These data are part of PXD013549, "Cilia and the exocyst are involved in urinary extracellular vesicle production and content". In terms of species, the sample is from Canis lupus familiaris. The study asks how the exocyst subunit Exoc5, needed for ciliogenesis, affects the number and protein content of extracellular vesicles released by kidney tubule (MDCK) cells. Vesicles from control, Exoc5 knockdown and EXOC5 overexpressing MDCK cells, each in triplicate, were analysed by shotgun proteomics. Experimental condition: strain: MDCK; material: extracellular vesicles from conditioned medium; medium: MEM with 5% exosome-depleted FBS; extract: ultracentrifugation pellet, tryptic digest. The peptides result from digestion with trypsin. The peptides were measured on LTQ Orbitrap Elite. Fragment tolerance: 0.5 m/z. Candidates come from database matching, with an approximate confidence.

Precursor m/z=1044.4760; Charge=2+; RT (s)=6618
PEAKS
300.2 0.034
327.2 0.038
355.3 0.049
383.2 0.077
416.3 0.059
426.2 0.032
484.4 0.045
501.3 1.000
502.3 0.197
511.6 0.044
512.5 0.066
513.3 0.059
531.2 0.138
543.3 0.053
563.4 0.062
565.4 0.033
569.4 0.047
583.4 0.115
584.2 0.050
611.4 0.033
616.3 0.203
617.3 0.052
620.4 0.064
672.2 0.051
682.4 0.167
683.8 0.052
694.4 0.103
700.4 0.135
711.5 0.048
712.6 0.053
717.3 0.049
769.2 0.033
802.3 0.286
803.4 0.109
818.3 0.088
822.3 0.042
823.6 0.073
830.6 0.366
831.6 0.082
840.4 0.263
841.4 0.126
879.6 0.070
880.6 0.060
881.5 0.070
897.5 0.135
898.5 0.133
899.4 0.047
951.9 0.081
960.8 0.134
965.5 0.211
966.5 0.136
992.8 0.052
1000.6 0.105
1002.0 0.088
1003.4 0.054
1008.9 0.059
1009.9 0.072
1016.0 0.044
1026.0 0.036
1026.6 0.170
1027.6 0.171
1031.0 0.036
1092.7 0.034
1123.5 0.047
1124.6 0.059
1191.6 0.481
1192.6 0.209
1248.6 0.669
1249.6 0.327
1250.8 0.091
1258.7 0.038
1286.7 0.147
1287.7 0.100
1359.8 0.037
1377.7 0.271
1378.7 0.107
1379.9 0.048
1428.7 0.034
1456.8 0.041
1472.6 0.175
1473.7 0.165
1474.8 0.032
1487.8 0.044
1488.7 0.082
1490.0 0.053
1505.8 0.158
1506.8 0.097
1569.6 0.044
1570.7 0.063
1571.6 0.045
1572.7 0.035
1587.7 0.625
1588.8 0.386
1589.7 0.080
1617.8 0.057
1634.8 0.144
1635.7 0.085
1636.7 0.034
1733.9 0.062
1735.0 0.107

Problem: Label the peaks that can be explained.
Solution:
501.3 y4
616.3 y5
802.3 y6
965.5 y7
1191.6 y9
1248.6 y10
1377.7 y11
1505.8 y12
1634.8 y13
1733.9 y14
960.8 y15++
355.3 b3
583.4 b5
711.5 b6
840.4 b7
897.5 b8
1123.5 b10
1286.7 b11
1472.6 b12
1587.7 b13
484.4 y4-NH3
1488.7 y12-NH3
565.4 b5-H2O
694.4 b6-NH3
822.3 b7-H2O
1569.6 b13-H2O
1570.7 b13-NH3
327.2 a3
426.2 a4
502.3 y4 M+1
584.2 b5 M+1
617.3 y5 M+1
803.4 y6 M+1
841.4 b7 M+1
966.5 y7 M+1
1192.6 y9 M+1
1249.6 y10 M+1
1287.7 b11 M+1
1378.7 y11 M+1
1473.7 b12 M+1
1506.8 y12 M+1
1571.6 b13-NH3 M+1
1588.8 b13 M+1
1635.7 y13 M+1

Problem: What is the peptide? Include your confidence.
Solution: APWVEQEGPEYWDPQTR
Chance of being right: 99%

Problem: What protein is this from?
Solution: MHC class I DLA-88 (DLA88, A0A8I3NDA5), residues 75 to 91; it is shared, with other genes numbering 10.